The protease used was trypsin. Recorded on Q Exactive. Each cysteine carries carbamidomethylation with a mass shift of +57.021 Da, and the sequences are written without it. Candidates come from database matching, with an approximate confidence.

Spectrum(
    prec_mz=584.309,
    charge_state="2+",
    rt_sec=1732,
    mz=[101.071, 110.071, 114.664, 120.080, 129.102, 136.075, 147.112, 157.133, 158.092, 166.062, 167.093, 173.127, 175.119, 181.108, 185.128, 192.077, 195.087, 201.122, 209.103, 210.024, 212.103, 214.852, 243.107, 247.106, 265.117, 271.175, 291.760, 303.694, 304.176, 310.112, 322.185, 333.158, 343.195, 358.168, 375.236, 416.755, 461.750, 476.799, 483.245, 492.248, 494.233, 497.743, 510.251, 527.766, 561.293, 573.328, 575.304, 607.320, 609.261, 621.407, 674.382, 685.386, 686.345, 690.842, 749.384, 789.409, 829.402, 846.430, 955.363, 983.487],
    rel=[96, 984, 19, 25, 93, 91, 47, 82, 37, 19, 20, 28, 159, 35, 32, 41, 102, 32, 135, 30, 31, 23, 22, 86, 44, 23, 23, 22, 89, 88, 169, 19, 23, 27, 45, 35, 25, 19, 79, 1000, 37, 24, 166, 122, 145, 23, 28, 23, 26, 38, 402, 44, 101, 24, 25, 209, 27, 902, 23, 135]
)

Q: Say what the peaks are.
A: y1 = 175.119, y3 = 375.236, y5 = 561.293, y6 = 674.382, y7 = 789.409, y8 = 846.430, y9 = 983.487, y9^2 = 492.248, y10^2 = 527.766, b2 = 185.128, b3 = 322.185, b5 = 494.233, b6 = 607.320, y1-NH3 = 158.092, y2-NH3 = 271.175, y8-NH3 = 829.402, y9-H2O^2 = 483.245, b3-H2O = 304.176, a2 = 157.133, prec-H2O^2 = 575.304, internal HG-CO = 167.093, internal SL-CO = 173.127, internal AH-CO = 181.108, internal HG = 195.087, internal SL = 201.122, internal AH = 209.103, internal HGD = 310.112, imm H = 110.071

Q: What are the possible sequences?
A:
- LAHGDLGESLR - very high